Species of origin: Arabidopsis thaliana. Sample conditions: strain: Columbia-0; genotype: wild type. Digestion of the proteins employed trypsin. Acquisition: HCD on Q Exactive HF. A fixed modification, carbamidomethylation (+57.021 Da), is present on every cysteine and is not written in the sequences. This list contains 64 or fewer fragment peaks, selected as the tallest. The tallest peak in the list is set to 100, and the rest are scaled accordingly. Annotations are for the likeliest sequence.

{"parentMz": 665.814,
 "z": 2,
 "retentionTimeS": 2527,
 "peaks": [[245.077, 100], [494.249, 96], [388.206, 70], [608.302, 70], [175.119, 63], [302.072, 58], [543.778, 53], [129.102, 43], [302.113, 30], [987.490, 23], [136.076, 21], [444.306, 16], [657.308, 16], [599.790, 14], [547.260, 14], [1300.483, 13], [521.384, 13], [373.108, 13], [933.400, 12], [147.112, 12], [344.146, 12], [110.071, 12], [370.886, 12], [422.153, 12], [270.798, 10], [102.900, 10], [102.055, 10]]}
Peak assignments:
245.08	b2
494.25	y8^2
388.21	y6^2
608.30	y10^2
175.12	y1
543.78	y9^2
987.49	y8
444.31	y3
657.31	prec-17^2
599.79	y10-17^2
344.15	b3
102.06	Imm-E
Match: DEVPDESDLRR [99%]
Mods: none; Theoretical neutral mass: 1329.6161 Da; Explained intensity: 66%; Cleavages seen: 6 of 10; Order taken from the database: P4-D5, E6-D8, L9-R10